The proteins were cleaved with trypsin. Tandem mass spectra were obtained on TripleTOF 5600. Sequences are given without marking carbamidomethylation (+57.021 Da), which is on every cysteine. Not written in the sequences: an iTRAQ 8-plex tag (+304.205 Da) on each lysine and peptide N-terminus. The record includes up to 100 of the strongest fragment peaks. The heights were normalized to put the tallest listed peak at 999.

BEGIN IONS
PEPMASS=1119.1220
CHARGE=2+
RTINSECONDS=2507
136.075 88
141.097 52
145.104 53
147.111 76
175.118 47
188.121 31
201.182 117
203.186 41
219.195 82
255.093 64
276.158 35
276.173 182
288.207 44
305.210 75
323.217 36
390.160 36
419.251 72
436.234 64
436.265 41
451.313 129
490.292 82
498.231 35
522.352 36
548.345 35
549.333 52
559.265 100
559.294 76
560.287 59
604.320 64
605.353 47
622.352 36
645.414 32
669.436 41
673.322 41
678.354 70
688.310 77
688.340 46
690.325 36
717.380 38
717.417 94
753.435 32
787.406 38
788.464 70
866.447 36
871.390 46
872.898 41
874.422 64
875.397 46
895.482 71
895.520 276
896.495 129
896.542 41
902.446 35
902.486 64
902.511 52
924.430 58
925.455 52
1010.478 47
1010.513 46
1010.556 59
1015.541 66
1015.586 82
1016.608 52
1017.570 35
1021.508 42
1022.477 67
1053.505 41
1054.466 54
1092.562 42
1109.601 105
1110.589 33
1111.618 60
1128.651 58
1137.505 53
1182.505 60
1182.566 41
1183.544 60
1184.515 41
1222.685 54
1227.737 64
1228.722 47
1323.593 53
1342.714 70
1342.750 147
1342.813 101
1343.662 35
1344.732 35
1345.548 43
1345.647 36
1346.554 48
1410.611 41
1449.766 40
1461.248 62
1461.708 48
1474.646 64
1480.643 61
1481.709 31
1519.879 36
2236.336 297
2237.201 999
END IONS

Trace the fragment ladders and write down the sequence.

The precursor appears at m/z 1119.1220 with charge 2+; its neutral mass is 2236.229 Da.

With water plus a proton (19.018) as the starting point, the y ladder from the C-terminus reads:
y1 451.313: +432.295 = K(+304.21)
y2 522.352: +71.039 = A
y3 669.436: +147.084 = F
y5 895.520: +226.084 = perhaps E + P (order unknown)
y6 1010.556: +115.036 = D
From the last y ion up to MH+: 1226.68 = a gap that this step does not resolve

Start at 1.007 (a proton) and follow the b series from the N-terminus:
b1 419.251: +418.244 = N with the terminal +304.21
b2 490.292: +71.041 = A
b4 717.417: +227.125 = perhaps A + R, or L/I + N, or Q + V (order unknown)
b5 788.464: +71.047 = A
b6 902.511: +114.047 = N
b7 1015.586: +113.075 = L/I
b8 1128.651: +113.065 = L/I
b9 1227.737: +99.086 = V
b10 1342.750: +115.013 = D

So far the sequence reads NA(227.125 Da)ANLLVD(226.084 Da)FAK, with masses in place of the unread parts. L stands for leucine or isoleucine, which have the same mass.

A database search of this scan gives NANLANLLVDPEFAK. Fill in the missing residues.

The gap of 227.125 is NL, calculated 227.127.
The gap of 226.084 is PE, calculated 226.095.
The peptide's calculated mass is 2236.268 Da.

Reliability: 99%
Marked peaks:
305.21,intact tag
419.25,b1
451.31,y1
490.29,b2
522.35,y2
669.44,y3
717.42,b4
788.46,b5
895.52,y5
902.51,b6
1010.56,y6
1015.59,b7
1109.60,y7
1128.65,b8
1222.69,y8
1227.74,b9
1342.75,b10